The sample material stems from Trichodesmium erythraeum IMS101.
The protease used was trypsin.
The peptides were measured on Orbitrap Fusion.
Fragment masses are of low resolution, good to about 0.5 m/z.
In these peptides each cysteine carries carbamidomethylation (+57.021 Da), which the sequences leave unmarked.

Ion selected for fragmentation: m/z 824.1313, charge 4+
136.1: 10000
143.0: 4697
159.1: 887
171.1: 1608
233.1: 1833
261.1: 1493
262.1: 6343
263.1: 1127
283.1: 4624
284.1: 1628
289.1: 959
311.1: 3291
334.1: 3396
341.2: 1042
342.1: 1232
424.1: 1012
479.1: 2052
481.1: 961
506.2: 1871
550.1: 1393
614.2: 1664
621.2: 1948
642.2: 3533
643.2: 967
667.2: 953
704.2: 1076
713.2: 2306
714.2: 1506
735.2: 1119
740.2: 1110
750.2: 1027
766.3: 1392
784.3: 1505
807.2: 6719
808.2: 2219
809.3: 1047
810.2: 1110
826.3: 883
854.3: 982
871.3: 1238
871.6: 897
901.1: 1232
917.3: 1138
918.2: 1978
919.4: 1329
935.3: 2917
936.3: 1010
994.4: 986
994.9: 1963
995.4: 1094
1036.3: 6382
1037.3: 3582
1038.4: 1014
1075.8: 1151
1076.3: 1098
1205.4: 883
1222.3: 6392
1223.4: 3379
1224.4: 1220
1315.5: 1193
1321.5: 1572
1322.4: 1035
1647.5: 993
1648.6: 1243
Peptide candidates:
  GIYFIAPDEHYPDKPTQVWTQGEDEDSR (very high, 99%)
PTMs: none | Theoretical neutral mass: 3292.4949 Da | Share of listed intensity explained: 63% | Neutral mass: 3292.496 Da
Interpreted peaks: 262.1: y2 | 506.2: y4 | 621.2: y5 | 311.1: y5++ | 750.2: y6 | 807.2: y7 | 935.3: y8 | 1036.3: y9 | 1222.3: y10 | 1321.5: y11 | 1647.5: y14 | 994.9: y17++ | 1075.8: y18++ | 1315.5: y22++ | 171.1: b2 | 334.1: b3 | 481.1: b4 | 917.3: y8-H2O | 918.2: y8-NH3 | 1205.4: y10-NH3 | 143.0: a2 | 136.1: imm Y | 159.1: imm W | 808.2: y7 isotope | 919.4: y8-NH3 isotope | 936.3: y8 isotope | 1037.3: y9 isotope | 1223.4: y10 isotope | 1322.4: y11 isotope | 1648.6: y14 isotope